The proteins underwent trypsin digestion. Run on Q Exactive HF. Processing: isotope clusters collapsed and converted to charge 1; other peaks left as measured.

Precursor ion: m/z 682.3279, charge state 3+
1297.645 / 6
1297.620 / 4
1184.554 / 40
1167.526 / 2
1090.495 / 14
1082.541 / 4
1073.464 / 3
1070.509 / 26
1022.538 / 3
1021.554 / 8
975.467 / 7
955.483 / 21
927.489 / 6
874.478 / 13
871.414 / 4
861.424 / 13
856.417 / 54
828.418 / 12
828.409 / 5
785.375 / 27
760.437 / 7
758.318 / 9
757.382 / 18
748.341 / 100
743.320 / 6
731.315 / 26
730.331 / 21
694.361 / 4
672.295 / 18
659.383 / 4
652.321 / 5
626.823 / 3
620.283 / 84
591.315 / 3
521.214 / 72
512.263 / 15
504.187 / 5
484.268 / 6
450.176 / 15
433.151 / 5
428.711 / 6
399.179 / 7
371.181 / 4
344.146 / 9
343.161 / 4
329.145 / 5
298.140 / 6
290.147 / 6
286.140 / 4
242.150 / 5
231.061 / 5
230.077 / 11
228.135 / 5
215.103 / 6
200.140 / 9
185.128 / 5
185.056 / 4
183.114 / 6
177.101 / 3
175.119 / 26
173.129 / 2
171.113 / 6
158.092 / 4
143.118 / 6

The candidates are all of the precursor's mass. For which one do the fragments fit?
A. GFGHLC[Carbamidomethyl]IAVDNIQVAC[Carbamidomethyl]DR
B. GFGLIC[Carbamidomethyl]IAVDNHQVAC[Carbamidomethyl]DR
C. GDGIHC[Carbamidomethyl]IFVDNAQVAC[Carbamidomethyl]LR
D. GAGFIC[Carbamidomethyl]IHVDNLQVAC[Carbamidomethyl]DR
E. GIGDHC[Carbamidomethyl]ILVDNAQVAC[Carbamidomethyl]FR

A
Per candidate, the matched b and y ions number 19 for A, 7 for B, 3 for C, 15 for D and 5 for E.

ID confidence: 0.99
Assignments: 748.341 y6 | 620.283 y5 | 521.214 y4 | 856.417 b8 | 1184.554 b11 | 785.375 b7 | 175.119 y1 | 1070.509 b10 | 731.315 y6-NH3 | 730.331 y6-H2O | 955.483 b9 | 672.295 b6 | 757.382 a7 | 450.176 y3 | 512.263 b5 | 1090.495 y9 | 861.424 y7 | 828.418 a8 | 230.077 int DN | 200.140 int NI-CO | 399.179 b4 | 975.467 y8 | 143.118 int AV-CO | 290.147 y2 | 428.711 b8++ | 484.268 a5 | 215.103 int VD | 1297.645 b12 | 927.489 a9 | 171.113 int AV | 433.151 y3-NH3 | 242.150 int IQ | 329.145 int VDN | 185.128 int IA | 504.187 y4-NH3 | 228.135 int NI | 343.161 int DNI | 286.140 int AVD | 371.181 a4 | 158.092 y1-NH3 | 1073.464 y9-NH3 | 177.101 a2 | 1167.526 b11-NH3